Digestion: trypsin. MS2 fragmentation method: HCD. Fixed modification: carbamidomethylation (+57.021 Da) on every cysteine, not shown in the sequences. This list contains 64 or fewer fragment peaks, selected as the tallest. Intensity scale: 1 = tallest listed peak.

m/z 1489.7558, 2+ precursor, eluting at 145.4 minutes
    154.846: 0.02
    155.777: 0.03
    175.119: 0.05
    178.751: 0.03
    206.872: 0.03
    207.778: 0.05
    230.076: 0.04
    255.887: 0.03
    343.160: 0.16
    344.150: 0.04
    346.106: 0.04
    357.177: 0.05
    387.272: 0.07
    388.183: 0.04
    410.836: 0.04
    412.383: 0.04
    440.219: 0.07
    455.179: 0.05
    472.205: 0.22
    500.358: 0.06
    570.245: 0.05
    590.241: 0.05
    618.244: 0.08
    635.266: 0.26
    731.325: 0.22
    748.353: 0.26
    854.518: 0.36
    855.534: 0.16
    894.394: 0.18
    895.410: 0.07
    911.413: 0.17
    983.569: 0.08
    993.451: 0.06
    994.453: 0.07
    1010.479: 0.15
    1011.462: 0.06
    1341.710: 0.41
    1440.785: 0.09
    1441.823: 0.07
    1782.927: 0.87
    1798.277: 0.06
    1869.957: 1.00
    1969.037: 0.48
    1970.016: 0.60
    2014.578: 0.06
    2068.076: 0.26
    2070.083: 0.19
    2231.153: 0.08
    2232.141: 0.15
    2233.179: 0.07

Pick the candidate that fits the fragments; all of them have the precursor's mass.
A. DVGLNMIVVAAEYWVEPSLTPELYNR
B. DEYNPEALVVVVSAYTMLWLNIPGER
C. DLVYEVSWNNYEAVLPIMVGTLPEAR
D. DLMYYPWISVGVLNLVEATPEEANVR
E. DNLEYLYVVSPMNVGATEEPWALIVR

Option E.

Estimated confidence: 0.98
Explained peaks: y1 (175.119), b2 (230.076), b3 (343.160), internal NLE (357.177), y3 (387.272), internal YLY (440.219), b4-17 (455.179), b4 (472.205), y4 (500.358), b5-17 (618.244), b5 (635.266), b6-17 (731.325), b6 (748.353), y7 (854.518), b7-17 (894.394), b7 (911.413), y8 (983.569), b8-17 (993.451), b8-17 13C (994.453), b8 (1010.479), y12 (1341.710), y13 (1440.785), y16 (1782.927), y17 (1869.957), y18 (1969.037), y19 (2068.076), y20 (2231.153), y20 13C (2232.141)